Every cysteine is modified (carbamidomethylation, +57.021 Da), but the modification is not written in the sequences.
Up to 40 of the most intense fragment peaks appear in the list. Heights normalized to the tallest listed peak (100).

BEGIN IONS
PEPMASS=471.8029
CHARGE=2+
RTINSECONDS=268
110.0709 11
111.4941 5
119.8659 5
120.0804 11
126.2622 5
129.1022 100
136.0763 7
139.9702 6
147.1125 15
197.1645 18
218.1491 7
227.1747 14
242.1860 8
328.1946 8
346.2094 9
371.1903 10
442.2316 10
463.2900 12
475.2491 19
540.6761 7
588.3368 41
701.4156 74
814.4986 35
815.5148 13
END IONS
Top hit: KLILEQAK [0.80] or KLLLEQAK [0.20]
Mass alone cannot separate the I and L versions.
Labelled peaks, assuming the first: y1 147.1125; y2 218.1491; y3 346.2094; y4 475.2491; y5 588.3368; y6 701.4156; y7 814.4986; b2 242.1860; y1-H2O 129.1022; y3-H2O 328.1946; precursor-NH3++ 463.2900; int(LI) 227.1747; int(LEQ) 371.1903; int(LEQA) 442.2316

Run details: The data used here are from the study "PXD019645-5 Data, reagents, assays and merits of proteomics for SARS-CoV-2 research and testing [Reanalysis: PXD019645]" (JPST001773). The protease used was trypsin. Instrument of acquisition: Orbitrap Fusion Lumos.